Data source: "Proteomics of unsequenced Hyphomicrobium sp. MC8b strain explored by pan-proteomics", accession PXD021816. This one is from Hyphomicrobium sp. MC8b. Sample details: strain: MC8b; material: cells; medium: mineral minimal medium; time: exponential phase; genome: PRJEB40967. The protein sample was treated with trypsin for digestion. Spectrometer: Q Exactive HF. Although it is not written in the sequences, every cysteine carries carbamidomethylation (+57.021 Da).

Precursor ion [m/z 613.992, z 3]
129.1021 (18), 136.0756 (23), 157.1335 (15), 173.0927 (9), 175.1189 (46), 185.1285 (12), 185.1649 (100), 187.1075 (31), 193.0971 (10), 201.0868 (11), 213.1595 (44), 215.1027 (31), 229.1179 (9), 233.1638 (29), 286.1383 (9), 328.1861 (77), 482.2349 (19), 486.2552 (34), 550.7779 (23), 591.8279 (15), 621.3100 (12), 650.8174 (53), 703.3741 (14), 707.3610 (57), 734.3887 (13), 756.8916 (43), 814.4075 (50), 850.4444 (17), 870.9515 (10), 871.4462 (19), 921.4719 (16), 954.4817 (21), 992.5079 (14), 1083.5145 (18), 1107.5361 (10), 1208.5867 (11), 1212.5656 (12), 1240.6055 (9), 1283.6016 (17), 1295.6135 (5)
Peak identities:
  185.1649 a2
  328.1861 b3
  707.3610 y12^2+
  650.8174 y11^2+
  814.4075 y14^2+
  175.1189 y1
  213.1595 b2
  756.8916 y13^2+
  486.2552 y8^2+
  187.1075 int DV-CO
  215.1027 int DV
  550.7779 y9^2+
  136.0756 Imm-Y
  954.4817 y8-NH3
  482.2349 y4
  871.4462 y15^2+ 13C
  1083.5145 y9-NH3
  1283.6016 y11-NH3
  157.1335 int LA-CO
  734.3887 y6-NH3
  1212.5656 y10-NH3
  185.1285 int LA
  621.3100 y5-NH3
  201.0868 int AE
  870.9515 y15^2+
  173.0927 int AE-CO
  229.1179 int LD
Assignment: VLDVLAEEGYIRGYSR
Probability: 99%
Mods: none
Elemental formula: C82H130N22O26
Calculated monoisotopic mass: 1838.9527 Da
Intensity explained: 82%
Cleavages seen: 9 of 15
Precursor neutral mass: 1838.954 Da